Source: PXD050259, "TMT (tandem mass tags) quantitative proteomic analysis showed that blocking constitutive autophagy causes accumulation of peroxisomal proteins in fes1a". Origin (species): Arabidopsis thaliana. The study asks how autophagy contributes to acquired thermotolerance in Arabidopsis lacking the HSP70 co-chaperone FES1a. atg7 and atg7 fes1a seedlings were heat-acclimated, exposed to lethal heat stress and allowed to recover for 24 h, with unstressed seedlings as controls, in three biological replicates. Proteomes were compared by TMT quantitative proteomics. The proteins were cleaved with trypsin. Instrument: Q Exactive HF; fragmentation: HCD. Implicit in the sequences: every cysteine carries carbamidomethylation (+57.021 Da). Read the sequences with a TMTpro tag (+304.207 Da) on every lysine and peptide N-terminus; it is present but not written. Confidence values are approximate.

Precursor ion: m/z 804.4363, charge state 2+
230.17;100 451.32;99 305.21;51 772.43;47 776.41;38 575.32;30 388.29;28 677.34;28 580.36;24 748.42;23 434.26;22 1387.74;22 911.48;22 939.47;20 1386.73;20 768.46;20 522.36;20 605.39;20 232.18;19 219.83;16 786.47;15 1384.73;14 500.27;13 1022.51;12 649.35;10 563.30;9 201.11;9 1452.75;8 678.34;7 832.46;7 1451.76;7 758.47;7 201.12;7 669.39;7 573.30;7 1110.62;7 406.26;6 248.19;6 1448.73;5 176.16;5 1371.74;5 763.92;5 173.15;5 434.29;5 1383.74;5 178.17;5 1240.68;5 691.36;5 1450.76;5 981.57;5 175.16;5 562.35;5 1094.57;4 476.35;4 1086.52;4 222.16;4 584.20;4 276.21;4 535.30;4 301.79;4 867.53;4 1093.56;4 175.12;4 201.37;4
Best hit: EENVYM[Oxidation]AK
Assignment confidence: confident
Competing matches: none close
Modifications: oxidation on M6
Chemical formula: C58[13C]14H116N12[15N]4O22S
Theoretical neutral mass: 1606.8522 Da
Intensity explained: 51%
Bonds covered: 7 of 7
Observed mass: 1606.858 Da
Residues the ladder does not order: none
Marked peaks: 305.21 (whole tag), 406.26 (a1), 434.26 (b1), 434.29 (y1-NH3), 451.32 (y1), 522.36 (y2), 535.30 (a2), 563.30 (b2), 605.39 (y3-CH4SO), 649.35 (a3), 669.39 (y3), 677.34 (b3), 748.42 (a4), 768.46 (y4-CH4SO), 772.43 (parent-CH4SO++), 776.41 (b4), 832.46 (y4), 867.53 (y5-CH4SO), 911.48 (a5), 939.47 (b5), 981.57 (y6-CH4SO), 1022.51 (b6-CH4SO), 1110.62 (y7-CH4SO)